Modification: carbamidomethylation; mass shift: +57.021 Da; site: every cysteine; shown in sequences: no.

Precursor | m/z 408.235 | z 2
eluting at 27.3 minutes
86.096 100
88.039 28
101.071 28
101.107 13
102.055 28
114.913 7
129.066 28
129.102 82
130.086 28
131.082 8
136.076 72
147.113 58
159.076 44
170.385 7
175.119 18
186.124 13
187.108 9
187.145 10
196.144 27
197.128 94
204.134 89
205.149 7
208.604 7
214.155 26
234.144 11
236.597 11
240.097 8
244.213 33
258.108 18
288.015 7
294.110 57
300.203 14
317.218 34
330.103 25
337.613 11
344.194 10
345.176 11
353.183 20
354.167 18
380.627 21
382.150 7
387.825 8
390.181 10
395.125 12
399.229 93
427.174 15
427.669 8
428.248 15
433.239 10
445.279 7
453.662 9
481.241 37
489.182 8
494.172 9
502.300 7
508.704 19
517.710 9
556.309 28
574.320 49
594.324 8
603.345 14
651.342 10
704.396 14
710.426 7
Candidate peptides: {"QIEQIGK": 0.99}
Mods: none
Molecular formula: C35H62N10O12
Monoisotopic mass: 814.4549 Da
Bonds covered: 5 of 6
From protein: Actin, putative (EHI_008780, C4M0P2)
Residues: 277-283
Neutral mass: 814.455 Da
Identified fragments: 86.10 is immonium L/I, 101.07 is a1, 101.11 is immonium K, 102.06 is immonium E, 129.10 is y1-H2O, 130.09 is y1-NH3, 147.11 is y1, 186.12 is y2-H2O, 187.11 is y2-NH3, 204.13 is y2, 214.16 is a2, 240.10 is EQ-H2O internal, 258.11 is EQ internal, 317.22 is y3, 353.18 is b3-H2O, 354.17 is b3-NH3, 399.23 is p-H2O(2+), 428.25 is y4-NH3, 445.28 is y4, 481.24 is b4-H2O, 556.31 is y5-H2O, 574.32 is y5, 594.32 is b5-H2O, 651.34 is b6-H2O

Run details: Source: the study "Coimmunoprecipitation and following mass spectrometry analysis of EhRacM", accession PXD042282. Sample species: Entamoeba histolytica HM-1:IMSS. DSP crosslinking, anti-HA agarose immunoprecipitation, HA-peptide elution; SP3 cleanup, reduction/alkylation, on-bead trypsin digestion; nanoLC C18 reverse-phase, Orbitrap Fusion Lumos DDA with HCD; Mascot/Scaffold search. Conditions of this sample: strain: HM-1:IMSS; material: trophozoites; genotype: empty vector (pEhEx-HA mock); treatment: DSP crosslinking; medium: BIS medium; extract: anti-HA co-immunoprecipitation eluate. Protease for the digest: trypsin. What were the spectra measured on? Orbitrap Fusion Lumos.